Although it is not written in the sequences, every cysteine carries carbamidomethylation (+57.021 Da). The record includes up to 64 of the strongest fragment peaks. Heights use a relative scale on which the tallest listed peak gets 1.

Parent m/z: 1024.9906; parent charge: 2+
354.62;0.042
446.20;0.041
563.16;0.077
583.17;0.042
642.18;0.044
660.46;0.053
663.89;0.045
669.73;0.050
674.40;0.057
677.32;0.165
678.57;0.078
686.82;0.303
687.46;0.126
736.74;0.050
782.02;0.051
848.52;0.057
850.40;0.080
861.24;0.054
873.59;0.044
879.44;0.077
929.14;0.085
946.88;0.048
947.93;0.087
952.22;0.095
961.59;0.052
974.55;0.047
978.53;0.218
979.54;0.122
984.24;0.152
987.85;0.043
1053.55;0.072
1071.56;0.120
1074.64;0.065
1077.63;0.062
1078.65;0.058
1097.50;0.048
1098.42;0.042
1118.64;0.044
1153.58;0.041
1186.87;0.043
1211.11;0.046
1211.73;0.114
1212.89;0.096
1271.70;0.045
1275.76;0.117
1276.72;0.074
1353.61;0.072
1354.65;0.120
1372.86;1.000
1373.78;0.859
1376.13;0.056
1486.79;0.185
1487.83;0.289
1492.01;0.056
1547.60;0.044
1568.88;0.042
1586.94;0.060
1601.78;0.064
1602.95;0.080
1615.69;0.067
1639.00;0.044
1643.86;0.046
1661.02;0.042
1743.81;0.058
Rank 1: DTSCVNPPTVQNAYIVS[Formyl]R - 85%
Calculated monoisotopic mass: 2047.9633 Da
Error: +1.6 ppm
Cleavages seen: 8 of 17
Protein match: Complement factor H (CFH, P08603)
Location: 1045-1062
Organism: Homo sapiens
Identified fragments:
| m/z | ion |
|---|---|
| 850.40 | y7 |
| 978.53 | y8 |
| 1077.63 | y9 |
| 1275.76 | y11 |
| 1372.86 | y12 |
| 686.82 | y12++ |
| 1486.79 | y13 |
| 873.59 | y15++ |
| 563.16 | b5 |
| 677.32 | b6 |
| 1071.56 | b10 |
| 1547.60 | b14 |
| 961.59 | y8-NH3 |
| 1568.88 | y14-NH3 |
| 446.20 | b4-H2O |
| 1053.55 | b10-H2O |
| 1643.86 | b15-NH3 |
| 979.54 | y8 iso1 |
| 1276.72 | y11 iso1 |
| 1373.78 | y12 iso1 |

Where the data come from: The sample comes from Homo sapiens. Proteins were cut into peptides with trypsin. Setup: LTQ Orbitrap Elite, CID. Fragment m/z values are accurate only to about 0.5.